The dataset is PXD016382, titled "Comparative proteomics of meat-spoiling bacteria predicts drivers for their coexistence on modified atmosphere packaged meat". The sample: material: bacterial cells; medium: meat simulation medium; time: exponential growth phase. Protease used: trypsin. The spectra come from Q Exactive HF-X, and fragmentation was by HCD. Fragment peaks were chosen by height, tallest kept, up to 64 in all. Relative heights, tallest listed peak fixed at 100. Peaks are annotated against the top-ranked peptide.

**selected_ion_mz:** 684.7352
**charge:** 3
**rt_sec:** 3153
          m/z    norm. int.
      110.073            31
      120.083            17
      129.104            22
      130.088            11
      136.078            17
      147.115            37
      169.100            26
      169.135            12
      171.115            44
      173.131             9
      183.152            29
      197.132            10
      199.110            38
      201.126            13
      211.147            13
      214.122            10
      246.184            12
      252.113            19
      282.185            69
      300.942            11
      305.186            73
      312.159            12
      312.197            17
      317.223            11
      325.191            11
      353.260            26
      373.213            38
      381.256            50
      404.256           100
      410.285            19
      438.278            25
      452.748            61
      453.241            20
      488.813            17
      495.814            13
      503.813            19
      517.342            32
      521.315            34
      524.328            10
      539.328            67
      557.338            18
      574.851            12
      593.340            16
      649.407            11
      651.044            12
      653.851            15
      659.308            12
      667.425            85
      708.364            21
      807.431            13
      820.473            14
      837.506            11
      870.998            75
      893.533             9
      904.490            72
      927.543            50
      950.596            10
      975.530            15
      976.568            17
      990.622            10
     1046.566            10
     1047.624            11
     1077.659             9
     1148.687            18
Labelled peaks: 120.083 -> immonium F | 129.104 -> y1-H2O | 130.088 -> y1-NH3 | 147.115 -> y1 | 169.100 -> int AP | 169.135 -> int PV-CO | 171.115 -> a2 | 173.131 -> int TV-CO | 183.152 -> int PI-CO | 197.132 -> int PV | 199.110 -> b2 | 201.126 -> int TV | 211.147 -> int PI | 246.184 -> y2 | 312.159 -> int PVD | 312.197 -> b3 | 317.223 -> y3 | 452.748 -> y8(2+) | 503.813 -> b10(2+) | 539.328 -> b11(2+) | 574.851 -> b12(2+) | 593.340 -> y5 | 651.044 -> y19(3+) | 659.308 -> int PVDFEA | 708.364 -> y6 | 807.431 -> y7 | 820.473 -> y16(2+) | 870.998 -> y17(2+) | 893.533 -> b9 | 904.490 -> y8 | 927.543 -> y18(2+) | 975.530 -> y9 | 1046.566 -> y10 | 1077.659 -> b11 | 1148.687 -> b12
Proposed sequence: TPITVRPGALAAPVDFEAVK
Certainty: 0.90
Also possible: none
Mods: none | Molecular formula: C94H154N24O27 | Monoisotopic mass: 2051.1415 Da | Precursor error: +20.6 ppm | Backbone bonds with an ion: 14 of 19 | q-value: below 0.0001 | Source protein: Pyruvate carboxylase (CKN69_11185, A0A7Z8CXJ8) | Organism: Carnobacterium divergens | Precursor neutral mass: 2051.184 Da | Residues whose order the peaks leave open: V5-A9, F16-E17